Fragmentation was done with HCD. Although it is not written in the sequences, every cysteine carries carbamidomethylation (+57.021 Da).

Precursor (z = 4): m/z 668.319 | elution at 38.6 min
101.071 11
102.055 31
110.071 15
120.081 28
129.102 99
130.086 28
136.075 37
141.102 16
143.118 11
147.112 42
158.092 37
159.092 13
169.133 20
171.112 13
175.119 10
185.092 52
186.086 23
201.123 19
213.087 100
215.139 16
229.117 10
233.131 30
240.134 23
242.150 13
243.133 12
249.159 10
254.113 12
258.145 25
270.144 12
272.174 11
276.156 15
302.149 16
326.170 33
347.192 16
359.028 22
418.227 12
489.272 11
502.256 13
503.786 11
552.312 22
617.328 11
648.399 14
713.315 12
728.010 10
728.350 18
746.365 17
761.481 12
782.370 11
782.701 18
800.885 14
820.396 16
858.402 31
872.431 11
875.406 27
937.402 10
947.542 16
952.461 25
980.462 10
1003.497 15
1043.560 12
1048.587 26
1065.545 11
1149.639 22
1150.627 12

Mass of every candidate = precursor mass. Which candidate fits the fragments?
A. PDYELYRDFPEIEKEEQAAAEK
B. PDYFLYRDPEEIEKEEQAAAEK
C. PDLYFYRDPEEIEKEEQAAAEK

C fits best.

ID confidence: 0.99
Peaks accounted for: 213.087 is b2, 129.102 is y1-18, 185.092 is a2, 147.112 is y1, 136.075 is imm Y, 326.170 is b3, 858.402 is y15(2+), 102.055 is imm E, 130.086 is y1-17, 120.081 is imm F, 875.406 is y8, 258.145 is y2-18, 201.123 is int. DL-28, 782.701 is y19(3+) 13C, 728.350 is y7-18, 746.365 is y7, 347.192 is y3, 215.139 is int. EI-28, 276.156 is y2, 1003.497 is y9, 800.885 is y14(2+), 502.256 is y9(2+), 713.315 is b11(2+), 243.133 is int. EI, 418.227 is y4, 489.272 is y5, 617.328 is y6, 782.370 is y19(3+), 101.071 is imm Q, 229.117 is int. DL, 728.010 is b17(3+)